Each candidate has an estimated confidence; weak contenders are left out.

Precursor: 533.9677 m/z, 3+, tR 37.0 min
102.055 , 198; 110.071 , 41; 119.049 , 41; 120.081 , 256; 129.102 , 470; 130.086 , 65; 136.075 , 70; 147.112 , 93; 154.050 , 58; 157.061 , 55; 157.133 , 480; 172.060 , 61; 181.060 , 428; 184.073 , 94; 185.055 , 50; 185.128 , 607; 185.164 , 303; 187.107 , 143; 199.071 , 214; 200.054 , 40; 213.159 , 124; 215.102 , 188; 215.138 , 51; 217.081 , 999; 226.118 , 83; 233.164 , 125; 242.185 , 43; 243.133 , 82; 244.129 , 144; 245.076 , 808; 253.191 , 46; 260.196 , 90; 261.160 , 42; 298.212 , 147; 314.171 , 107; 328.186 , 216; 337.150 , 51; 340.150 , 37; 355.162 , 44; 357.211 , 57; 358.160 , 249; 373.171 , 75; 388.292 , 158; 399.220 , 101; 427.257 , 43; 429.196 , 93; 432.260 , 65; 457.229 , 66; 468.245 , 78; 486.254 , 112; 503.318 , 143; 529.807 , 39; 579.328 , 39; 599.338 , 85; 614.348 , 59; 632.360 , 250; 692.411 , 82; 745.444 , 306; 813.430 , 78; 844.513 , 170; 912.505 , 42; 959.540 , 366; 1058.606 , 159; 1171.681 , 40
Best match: DELALVDVLEDKLK (weak) or DELALVDVIEDKLK (weak)
Fragment assignments, taking the likeliest candidate:
102.055 , 198 immonium E; 110.071 , 41 unassigned; 119.049 , 41 unassigned; 120.081 , 256 unassigned; 129.102 , 470 y1-H2O+; 130.086 , 65 y1-NH3+; 136.075 , 70 unassigned; 147.112 , 93 y1+; 154.050 , 58 unassigned; 157.061 , 55 unassigned; 157.133 , 480 internal LA-CO; 172.060 , 61 unassigned; 181.060 , 428 unassigned; 184.073 , 94 unassigned; 185.055 , 50 unassigned; 185.128 , 607 internal LA; 185.164 , 303 internal LV-CO; 187.107 , 143 internal VD-CO; 199.071 , 214 unassigned; 200.054 , 40 unassigned; 213.159 , 124 internal LV; 215.102 , 188 internal VD; 215.138 , 51 internal EL-CO; 217.081 , 999 a2+; 226.118 , 83 unassigned; 233.164 , 125 unassigned; 242.185 , 43 y2-H2O+; 243.133 , 82 internal EL; 244.129 , 144 internal DK; 245.076 , 808 b2+; 253.191 , 46 unassigned; 260.196 , 90 y2+; 261.160 , 42 unassigned; 298.212 , 147 internal LAL; 314.171 , 107 internal ELA; 328.186 , 216 internal LVD; 337.150 , 51 unassigned; 340.150 , 37 b3-H2O+; 355.162 , 44 internal EDK-H2O; 357.211 , 57 internal DKL; 358.160 , 249 b3+; 373.171 , 75 internal EDK; 388.292 , 158 y3+; 399.220 , 101 internal ALVD; 427.257 , 43 internal ELAL; 429.196 , 93 b4+; 432.260 , 65 unassigned; 457.229 , 66 internal DVLE; 468.245 , 78 unassigned; 486.254 , 112 internal LEDK; 503.318 , 143 y4+; 529.807 , 39 y9++; 579.328 , 39 unassigned; 599.338 , 85 unassigned; 614.348 , 59 y5-H2O+; 632.360 , 250 y5+; 692.411 , 82 unassigned; 745.444 , 306 y6+; 813.430 , 78 unassigned; 844.513 , 170 y7+; 912.505 , 42 unassigned; 959.540 , 366 y8+; 1058.606 , 159 y9+; 1171.681 , 40 y10+

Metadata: Sample species: Homo sapiens. The sample: strain: EBV-transformed B-lymphoblastoid cell line; material: cells; medium: RPMI with 10% fetal calf serum; extract: HLA-DQ bound peptides, anti-DQ affinity purification and acid elution; method: nano-LC C18, Q Exactive data-dependent acquisition, positive mode. Note that fragmentation was by HCD.